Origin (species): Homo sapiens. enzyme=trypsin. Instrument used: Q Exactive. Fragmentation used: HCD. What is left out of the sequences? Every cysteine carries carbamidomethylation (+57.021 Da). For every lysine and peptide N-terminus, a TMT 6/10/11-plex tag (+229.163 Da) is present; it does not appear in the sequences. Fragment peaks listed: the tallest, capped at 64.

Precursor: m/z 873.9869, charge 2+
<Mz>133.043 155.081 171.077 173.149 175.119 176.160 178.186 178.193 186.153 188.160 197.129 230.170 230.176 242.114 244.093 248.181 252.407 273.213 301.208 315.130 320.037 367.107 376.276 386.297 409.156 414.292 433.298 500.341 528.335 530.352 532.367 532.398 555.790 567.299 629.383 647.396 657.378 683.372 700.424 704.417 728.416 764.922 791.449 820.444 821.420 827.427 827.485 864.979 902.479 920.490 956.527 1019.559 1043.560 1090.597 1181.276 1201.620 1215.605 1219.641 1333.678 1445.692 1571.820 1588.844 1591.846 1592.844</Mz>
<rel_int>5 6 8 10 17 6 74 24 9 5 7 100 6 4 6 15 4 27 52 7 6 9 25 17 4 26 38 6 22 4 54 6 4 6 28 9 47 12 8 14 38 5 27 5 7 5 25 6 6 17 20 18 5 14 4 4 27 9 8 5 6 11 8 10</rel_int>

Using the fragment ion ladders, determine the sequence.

The 2+ precursor ion, m/z 873.9869, has neutral mass 1745.959 Da.

y ions read from the C-terminal end; the starting point is water plus a proton (19.018):
y1 376.276: +357.258 = K(+229.16)
y2 433.298: +57.022 = G
y3 532.367: +99.069 = V
y4 647.396: +115.029 = D
y5 704.417: +57.021 = G
y6 791.449: +87.032 = S
y7 920.490: +129.041 = E
y8 1019.559: +99.069 = V
y9 1090.597: +71.038 = A
y10 1219.641: +129.044 = E
y11 1333.678: +114.037 = N
What is left from the last y ion to MH+: 413.29 = maybe A + L/I, after taking off the terminal +229.16; order not shown

Beginning at a proton (1.007), read the b ions from the N-terminus:
b1 301.208: +300.201 = A with the terminal +229.16
b2 414.292: +113.084 = L/I
b3 528.335: +114.043 = N
b4 657.378: +129.043 = E
b5 728.416: +71.038 = A
b6 827.485: +99.069 = V
b7 956.527: +129.042 = E
b8 1043.560: +87.033 = S
b10 1215.605: +172.045 = maybe D + G; order not shown
MH+ - H2O - last b ion: 513.35 = maybe K(+229.16) + R; order not shown

Match: AINEAVESGDVGK, calculated mass 1745.957 Da. These steps cannot tell L from I.

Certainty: 0.99
Interpreted peaks: 230.17 -> intact tag; 532.37 -> y3; 301.21 -> b1; 657.38 -> b4; 433.30 -> y2; 728.42 -> b5; 629.38 -> y4-H2O; 273.21 -> a1; 1215.61 -> b10; 791.45 -> y6; 414.29 -> b2; 827.49 -> b6; 376.28 -> y1; 528.34 -> b3; 956.53 -> b7; 1019.56 -> y8; 920.49 -> y7; 386.30 -> a2; 704.42 -> y5; 1090.60 -> y9; 1219.64 -> y10; 647.40 -> y4; 1333.68 -> y11; 700.42 -> a5; 315.13 -> int NEA; 864.98 -> p-H2O 2+; 902.48 -> y7-H2O; 500.34 -> a3; 244.09 -> int NE; 1043.56 -> b8; 1201.62 -> y10-H2O